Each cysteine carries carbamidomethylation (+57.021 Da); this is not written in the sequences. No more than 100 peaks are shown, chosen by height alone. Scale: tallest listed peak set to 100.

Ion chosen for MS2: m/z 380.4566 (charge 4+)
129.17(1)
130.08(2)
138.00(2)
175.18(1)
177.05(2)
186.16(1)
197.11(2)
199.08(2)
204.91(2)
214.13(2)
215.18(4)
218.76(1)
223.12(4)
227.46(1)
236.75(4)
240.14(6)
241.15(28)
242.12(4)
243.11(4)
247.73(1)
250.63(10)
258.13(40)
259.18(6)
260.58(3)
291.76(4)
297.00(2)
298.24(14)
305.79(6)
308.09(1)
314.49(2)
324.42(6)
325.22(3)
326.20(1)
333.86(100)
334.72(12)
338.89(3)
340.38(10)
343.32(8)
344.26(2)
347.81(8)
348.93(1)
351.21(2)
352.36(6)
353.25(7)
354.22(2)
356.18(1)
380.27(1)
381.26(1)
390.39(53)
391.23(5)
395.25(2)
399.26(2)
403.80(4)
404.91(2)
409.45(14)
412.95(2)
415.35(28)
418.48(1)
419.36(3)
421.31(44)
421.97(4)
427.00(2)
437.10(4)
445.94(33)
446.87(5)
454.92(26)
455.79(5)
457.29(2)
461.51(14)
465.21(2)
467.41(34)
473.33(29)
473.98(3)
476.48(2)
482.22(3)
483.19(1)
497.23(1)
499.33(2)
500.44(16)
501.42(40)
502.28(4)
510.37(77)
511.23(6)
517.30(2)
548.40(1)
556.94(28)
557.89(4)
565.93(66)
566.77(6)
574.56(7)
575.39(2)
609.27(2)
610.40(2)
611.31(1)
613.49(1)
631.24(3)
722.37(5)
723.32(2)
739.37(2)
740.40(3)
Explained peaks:
- 240.14: b2-H2O
- 241.15: b2-NH3
- 250.63: b4 2+
- 258.13: b2
- 298.24: y4 2+
- 333.86: y5 2+
- 343.32: a3
- 353.25: b3-H2O
- 354.22: b3-H2O 13C
- 390.39: y6 2+
- 421.31: y10 3+
- 454.92: y7 2+
- 473.33: y11 3+
- 482.22: b4-H2O
- 500.44: b4
- 510.37: y8 2+
- 740.40: b6
First choice: TRLEQ[Ammonia-loss]EIATYRR
Reliability: 90%
Next best: none
Chemical formula: C65H107N21O21; Monoisotopic mass: 1517.7950 Da; Precursor error: +1.5 ppm; Order not shown by the fragments: L3-E4, T9-R12

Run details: The study covers Mus musculus and Rattus norvegicus. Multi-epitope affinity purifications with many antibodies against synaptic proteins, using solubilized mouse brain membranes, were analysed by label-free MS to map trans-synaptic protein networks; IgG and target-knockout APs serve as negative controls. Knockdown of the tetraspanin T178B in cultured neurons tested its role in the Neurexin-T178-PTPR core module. Conditions of this sample: material: brain membrane fraction; genotype: HA-NLGN1 knock-in; treatment: affinity purification with anti-HA-NLGN1; method: Orbitrap Elite, CID top10. Digestion of the proteins employed trypsin. Fragment tolerance: 0.5 m/z.